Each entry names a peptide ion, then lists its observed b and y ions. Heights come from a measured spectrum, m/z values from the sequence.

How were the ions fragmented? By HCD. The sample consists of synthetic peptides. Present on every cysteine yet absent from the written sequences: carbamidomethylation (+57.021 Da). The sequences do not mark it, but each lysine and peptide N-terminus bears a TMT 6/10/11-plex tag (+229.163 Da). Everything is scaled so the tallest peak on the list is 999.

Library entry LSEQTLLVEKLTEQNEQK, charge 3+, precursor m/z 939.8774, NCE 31
343.254   833 "b1"
376.276   666 "y1"
430.286   166 "b2"
504.334   500 "y2"
559.329   333 "b3"
633.377   166 "y3"
687.387   333 "b4"
747.420   333 "y4"
788.459   999 "y9^2+"
800.490   999 "b10^2+"
852.980   500 "y10^2+"
857.032   999 "b11^2+"
901.519   500 "b6"
902.514   500 "y11^2+"
907.556   666 "b12^2+"
959.057   500 "y12^2+"
972.077   833 "b13^2+"
1004.521   500 "y6"
1014.603   500 "b7"
1015.599   500 "y13^2+"
1036.106   500 "b14^2+"
1066.122   333 "y14^2+"
1093.128   333 "b15^2+"
1105.569   833 "y7"
1113.672   333 "b8"
1130.152   500 "y15^2+"
1157.649   666 "b16^2+"
1194.673   166 "y16^2+"
1218.653   500 "y8"
1221.678   500 "b17^2+"
1238.189   999 "y17^2+"
1242.714   333 "b9"

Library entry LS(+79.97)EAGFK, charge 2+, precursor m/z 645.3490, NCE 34
343.254   919 "b1"
376.276   999 "y1"
510.253   170 "b2"
523.344   250 "y2"
580.366   709 "y3"
639.295   160 "b3"
651.403   779 "y4"
710.332   160 "b4"
767.354   50 "b5"
780.445   529 "y5"
914.422   40 "b6"
947.444   90 "y6"

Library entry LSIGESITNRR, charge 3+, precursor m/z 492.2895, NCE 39
166.114   50 "y2^2+"
175.119   779 "y1"
223.135   50 "y3^2+"
273.659   90 "y4^2+"
330.201   70 "y5^2+"
331.220   40 "y2"
343.254   410 "b1"
373.717   999 "y6^2+"
430.286   779 "b2"
438.238   50 "y7^2+"
445.263   60 "y3"
466.749   130 "y8^2+"
523.291   90 "y9^2+"
543.370   370 "b3"
546.311   200 "y4"
566.807   400 "y10^2+"
600.392   679 "b4"
650.875   220 "b10^2+"
729.434   779 "b5"
746.427   40 "y6"
816.466   330 "b6"
929.551   30 "b7"
932.491   50 "y8"
1030.598   20 "b8"
1132.607   20 "y10"
1144.641   30 "b9"

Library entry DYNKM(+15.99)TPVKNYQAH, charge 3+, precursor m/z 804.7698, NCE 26
156.077   703 "y1"
227.114   315 "y2"
345.197   259 "b1"
355.172   111 "y3"
490.284   92 "b4^2+"
495.272   55 "y6^2+"
508.260   74 "b2"
563.802   185 "b5^2+"
593.333   203 "y8^2+"
614.326   370 "b6^2+"
632.279   92 "y5"
712.386   167 "b8^2+"
891.015   130 "b9^2+"
948.037   167 "b10^2+"
1029.568   130 "b11^2+"
1034.556   167 "y13^2+"
1093.598   240 "b12^2+"
1129.116   999 "b13^2+"
1185.658   203 "y8"

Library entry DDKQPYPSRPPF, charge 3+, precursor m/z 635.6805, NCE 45
166.086   30 "y1"
263.139   999 "y2"
345.197   270 "b1"
350.692   20 "y6^2+"
360.192   929 "y3"
409.245   260 "b3^2+"
460.224   549 "b2"
473.274   619 "b4^2+"
516.293   60 "y4"
521.800   140 "b5^2+"
603.325   230 "y5"
695.374   30 "b8^2+"
700.378   240 "y6"
723.409   40 "y10^2+"
817.482   30 "b3"
863.441   30 "y7"
945.541   30 "b4"
960.494   200 "y8"
1088.552   20 "y9"

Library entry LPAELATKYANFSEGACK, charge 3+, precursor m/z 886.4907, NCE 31
343.254   756 "b1"
376.276   77 "y1"
440.307   13 "b2"
511.344   26 "b3"
536.306   77 "y2"
607.344   26 "y3"
640.387   64 "b4"
641.910   102 "b8^2+"
664.365   141 "y4"
723.442   115 "b9^2+"
753.471   38 "b5"
758.961   102 "b10^2+"
793.408   64 "y5"
815.982   102 "b11^2+"
824.508   38 "b6"
866.958   38 "y11^2+"
889.516   90 "b12^2+"
917.482   64 "y12^2+"
925.556   13 "b7"
933.032   38 "b13^2+"
953.001   64 "y13^2+"
997.554   90 "b14^2+"
1009.543   77 "y14^2+"
1026.064   26 "b15^2+"
1027.508   77 "y7"
1061.583   38 "b16^2+"
1074.064   38 "y15^2+"
1109.583   26 "y16^2+"
1141.551   102 "y8"
1158.109   999 "y17^2+"
1212.588   77 "y9"
1375.651   64 "y10"

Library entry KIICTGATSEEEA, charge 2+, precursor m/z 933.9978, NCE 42
219.098   20 "y2"
348.140   10 "y3"
566.352   999 "b6^2+"
587.428   709 "b1"
601.870   509 "b7^2+"
652.394   170 "b8^2+"
695.910   40 "b9^2+"
700.512   280 "b2"
760.431   20 "b10^2+"
813.596   160 "b3"
973.627   70 "b4"
1074.675   40 "b5"
1131.696   100 "b6"
1202.733   50 "b7"
1303.781   10 "b8"

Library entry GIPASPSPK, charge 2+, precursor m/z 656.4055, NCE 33
287.192   260 "b1"
329.210   10 "y4^2+"
372.726   10 "y5^2+"
376.276   30 "y1"
400.276   999 "b2"
456.771   50 "y7^2+"
473.328   340 "y2"
497.328   20 "b3"
513.313   20 "y8^2+"
560.361   30 "y3"
568.366   100 "b4"
655.398   180 "b5"
657.413   370 "y4"
744.445   110 "y5"
815.482   40 "y6"
839.482   60 "b7"
912.535   629 "y7"
1025.619   20 "y8"

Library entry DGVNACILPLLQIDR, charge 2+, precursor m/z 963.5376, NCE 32
175.119   819 "y1"
290.146   70 "y2"
345.197   390 "b1"
402.219   220 "b2"
403.230   80 "y3"
501.287   460 "b3"
531.289   100 "y4"
615.330   360 "b4"
644.373   80 "y5"
686.367   260 "b5"
757.457   30 "y6"
846.398   430 "b6"
854.509   709 "y7"
959.482   549 "b7"
967.594   350 "y8"
1072.566   999 "b8"
1080.678   210 "y9"
1169.619   20 "b9"
1240.708   290 "y10"
1282.703   140 "b10"
1311.745   260 "y11"
1395.787   100 "b11"
1425.788   400 "y12"
1523.845   60 "b12"
1524.857   100 "y13"
1581.878   350 "y14"
1636.929   30 "b13"
1751.956   220 "b14"